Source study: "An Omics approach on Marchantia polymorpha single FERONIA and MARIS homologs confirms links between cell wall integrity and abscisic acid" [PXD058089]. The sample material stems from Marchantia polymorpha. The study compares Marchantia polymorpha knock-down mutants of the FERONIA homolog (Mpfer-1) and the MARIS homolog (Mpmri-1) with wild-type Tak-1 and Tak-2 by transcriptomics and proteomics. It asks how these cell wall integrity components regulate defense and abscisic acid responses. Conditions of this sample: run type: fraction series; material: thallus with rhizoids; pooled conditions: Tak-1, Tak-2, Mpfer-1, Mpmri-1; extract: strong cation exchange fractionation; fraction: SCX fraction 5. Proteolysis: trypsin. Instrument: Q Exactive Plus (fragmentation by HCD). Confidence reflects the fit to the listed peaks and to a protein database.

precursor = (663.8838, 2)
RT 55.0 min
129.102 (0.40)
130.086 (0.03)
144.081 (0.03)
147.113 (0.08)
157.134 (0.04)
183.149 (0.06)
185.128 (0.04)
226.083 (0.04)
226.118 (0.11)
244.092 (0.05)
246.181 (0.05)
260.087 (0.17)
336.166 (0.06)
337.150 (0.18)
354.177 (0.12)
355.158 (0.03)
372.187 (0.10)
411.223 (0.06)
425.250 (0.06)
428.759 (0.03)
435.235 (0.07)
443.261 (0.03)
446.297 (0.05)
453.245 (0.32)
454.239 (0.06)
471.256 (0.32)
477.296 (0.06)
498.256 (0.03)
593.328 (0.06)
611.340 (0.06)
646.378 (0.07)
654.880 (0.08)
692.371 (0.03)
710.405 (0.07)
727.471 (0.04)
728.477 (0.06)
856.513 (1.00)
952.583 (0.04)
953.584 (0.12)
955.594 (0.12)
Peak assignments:
856.513  y8
129.102  y1-H2O
453.245  b4-H2O
471.256  b4
354.177  b3-H2O
372.187  b3
147.113  y1
654.880  parent-H2O^2
646.378  y6
611.340  internal-PIAESL
411.223  internal-PIAE
244.092  b2
446.297  y4
246.181  y2
226.083  b2-H2O
157.134  internal-IA-CO
185.128  internal-IA
355.158  b3-NH3
130.086  y1-NH3
428.759  y8^2
498.256  internal-PIAES
443.261  a4
Candidates: {"ENKVPIAESLVK": "confident, 99%"}
Modified residues: none
Elemental formula: C59H103N15O19
Theoretical neutral mass: 1325.7555 Da
Observed mass: 1325.753 Da
Stretches of unproven order: E1-N2, P5-I6, A7-E8, S9-L10